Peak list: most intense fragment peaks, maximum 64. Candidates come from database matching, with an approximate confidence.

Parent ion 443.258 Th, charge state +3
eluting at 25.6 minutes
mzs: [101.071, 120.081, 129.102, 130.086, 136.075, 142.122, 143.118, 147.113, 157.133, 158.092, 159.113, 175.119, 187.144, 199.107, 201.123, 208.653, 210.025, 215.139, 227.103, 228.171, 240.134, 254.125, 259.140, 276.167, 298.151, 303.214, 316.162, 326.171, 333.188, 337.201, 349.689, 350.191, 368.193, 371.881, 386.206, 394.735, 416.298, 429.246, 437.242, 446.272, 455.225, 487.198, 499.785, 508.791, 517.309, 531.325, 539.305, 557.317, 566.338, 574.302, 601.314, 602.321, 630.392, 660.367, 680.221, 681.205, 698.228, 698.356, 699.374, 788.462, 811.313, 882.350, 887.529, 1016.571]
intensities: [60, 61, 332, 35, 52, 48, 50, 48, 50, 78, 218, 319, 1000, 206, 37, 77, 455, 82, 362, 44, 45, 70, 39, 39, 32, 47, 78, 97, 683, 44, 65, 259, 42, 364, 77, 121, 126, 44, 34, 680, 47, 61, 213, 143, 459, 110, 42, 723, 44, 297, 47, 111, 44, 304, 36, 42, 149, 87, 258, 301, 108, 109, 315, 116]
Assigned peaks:
  158.092 y(1)-NH3
  175.119 y(1)
  187.144 a(2)
  208.653 y(3)++
  215.139 b(2)
  303.214 y(2)
  326.171 int. PEV
  371.881 y(9)+++
  394.735 y(6)++
  416.298 y(3)
  499.785 y(8)-H2O++
  508.791 y(8)++
  531.325 y(4)
  557.317 y(9)++
  660.367 y(5)
  788.462 y(6)
  887.529 y(7)
  1016.571 y(8)
Leading candidate: TIPEVKEDLKR (high)
Theoretical neutral mass: 1326.7507 Da | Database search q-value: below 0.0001 | From protein: Uncharacterized protein (KIW84_070403, A0A9D4VHR2) | Location: 139-149 | Taxon: Pisum sativum | Measured neutral mass: 1326.752 Da

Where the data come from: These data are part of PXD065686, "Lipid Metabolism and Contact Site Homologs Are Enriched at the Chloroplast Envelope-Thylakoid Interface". The material is from Lathyrus oleraceus. The sample: material: chloroplast membrane fraction; extract: sucrose gradient membrane fraction, in-gel tryptic digest. The sample was digested using trypsin. MS used: Orbitrap Eclipse.